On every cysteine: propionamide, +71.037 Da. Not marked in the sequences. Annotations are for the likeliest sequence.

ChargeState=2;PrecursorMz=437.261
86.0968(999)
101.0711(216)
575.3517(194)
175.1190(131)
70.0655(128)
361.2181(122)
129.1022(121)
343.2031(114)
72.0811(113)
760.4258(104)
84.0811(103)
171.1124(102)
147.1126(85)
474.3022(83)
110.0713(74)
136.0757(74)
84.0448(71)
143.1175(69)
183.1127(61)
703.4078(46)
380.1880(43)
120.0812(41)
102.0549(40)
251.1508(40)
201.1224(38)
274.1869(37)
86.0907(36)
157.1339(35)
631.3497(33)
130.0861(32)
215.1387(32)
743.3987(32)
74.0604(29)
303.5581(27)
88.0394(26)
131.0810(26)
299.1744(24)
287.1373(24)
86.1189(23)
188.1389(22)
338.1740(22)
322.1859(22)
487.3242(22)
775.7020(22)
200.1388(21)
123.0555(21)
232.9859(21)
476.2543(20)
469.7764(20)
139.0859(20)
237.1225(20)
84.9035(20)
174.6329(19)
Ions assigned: y1 (175.1190); y2 (274.1869); y3 (361.2181); y4 (474.3022); y5 (575.3517); y6 (703.4078); y7 (760.4258); b2 (171.1124); b3 (299.1744); y7-NH3 (743.3987); a2 (143.1175); internal-LS-H2O (183.1127); internal-LS (201.1224); internal-TL (215.1387); imm(V) (72.0811); imm(T) (74.0604); imm(Q-NH3) (84.0448); imm(L/I) (86.0968); imm(Q) (101.0711)
Candidates, best first:
- LGQTLSVR (prob. 99%)
Elemental formula: C37H68N12O12 | Share of listed intensity explained: 64% | Cleavages seen: 7 of 7 | Measured neutral mass: 872.507 Da | Stretches of unproven order: none

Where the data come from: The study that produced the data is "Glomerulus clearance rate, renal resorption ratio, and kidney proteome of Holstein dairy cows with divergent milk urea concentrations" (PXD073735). The sample was obtained from Bos taurus. The sample: strain: German Holstein; material: kidney cortex and medulla; medium: total mixed ration, 15% crude protein. Cleavage enzyme: trypsin. Measured on Q Exactive HF.